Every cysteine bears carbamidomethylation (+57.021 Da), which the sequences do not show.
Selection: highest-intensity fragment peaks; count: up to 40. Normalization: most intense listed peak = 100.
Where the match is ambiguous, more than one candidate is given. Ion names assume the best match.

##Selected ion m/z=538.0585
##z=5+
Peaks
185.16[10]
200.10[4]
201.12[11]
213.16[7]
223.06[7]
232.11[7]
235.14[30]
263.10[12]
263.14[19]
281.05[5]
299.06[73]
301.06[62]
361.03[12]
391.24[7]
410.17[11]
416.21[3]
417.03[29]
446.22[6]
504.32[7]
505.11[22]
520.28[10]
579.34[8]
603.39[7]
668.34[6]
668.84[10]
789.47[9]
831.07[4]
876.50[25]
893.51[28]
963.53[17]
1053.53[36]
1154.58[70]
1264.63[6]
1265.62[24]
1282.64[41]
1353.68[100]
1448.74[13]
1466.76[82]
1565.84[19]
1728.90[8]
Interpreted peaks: 579.34 is y5 | 893.51 is y8 | 1053.53 is y9 | 1154.58 is y10 | 1282.64 is y11 | 1353.68 is y12 | 1466.76 is y13 | 1565.84 is y14 | 1728.90 is y15 | 263.10 is b2 | 410.17 is b3 | 1264.63 is y11-H2O | 1265.62 is y11-NH3 | 668.34 is y12-H2O^2 | 1448.74 is y13-H2O | 185.16 is int(VL-CO) | 200.10 is int(AQ) | 213.16 is int(VL) | 235.14 is int(VY-CO) | 263.14 is int(VY)
Suggested sequence: FDFMGTCVYVLAQTCGTRPGLHR (near certain)
Modified residues: only the fixed ones; Monoisotopic mass: 2685.2614 Da; Precursor mass error: -2.0 ppm; Explained intensity: 62%; Bonds covered: 11 of 22; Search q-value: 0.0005; Organism: Homo sapiens

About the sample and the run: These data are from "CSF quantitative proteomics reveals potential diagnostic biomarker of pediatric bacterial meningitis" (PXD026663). Sample: Homo sapiens. Experimental condition: material: cerebrospinal fluid. Proteins were cut into peptides with trypsin. Note that the instrument was Q Exactive. Note that fragments of known charge are reported as if singly charged.